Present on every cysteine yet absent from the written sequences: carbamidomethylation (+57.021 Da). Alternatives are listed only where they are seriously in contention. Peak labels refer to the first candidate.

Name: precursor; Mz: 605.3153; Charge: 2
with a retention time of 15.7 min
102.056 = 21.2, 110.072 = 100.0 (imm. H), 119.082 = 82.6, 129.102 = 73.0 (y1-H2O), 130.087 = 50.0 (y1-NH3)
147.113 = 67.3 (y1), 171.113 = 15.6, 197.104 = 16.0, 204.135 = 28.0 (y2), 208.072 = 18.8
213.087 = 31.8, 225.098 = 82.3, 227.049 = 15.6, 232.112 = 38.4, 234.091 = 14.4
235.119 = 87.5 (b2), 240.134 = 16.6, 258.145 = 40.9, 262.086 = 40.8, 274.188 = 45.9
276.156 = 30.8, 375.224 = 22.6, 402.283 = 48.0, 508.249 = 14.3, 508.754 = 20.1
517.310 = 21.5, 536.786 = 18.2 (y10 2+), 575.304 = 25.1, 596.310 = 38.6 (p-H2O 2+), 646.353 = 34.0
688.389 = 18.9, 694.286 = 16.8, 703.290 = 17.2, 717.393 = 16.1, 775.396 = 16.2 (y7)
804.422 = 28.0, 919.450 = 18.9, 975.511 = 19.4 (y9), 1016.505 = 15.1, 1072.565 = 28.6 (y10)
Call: HPTVLQNTDGK
Conf.: 99%
Mods: none
Elemental formula: C51H84N16O18
Monoisotopic mass: 1208.6149 Da
Intensity explained: 39%
Bonds covered: 5 of 10
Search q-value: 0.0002

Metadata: Digested with trypsin. The mass spectrometer was Q Exactive HF-X.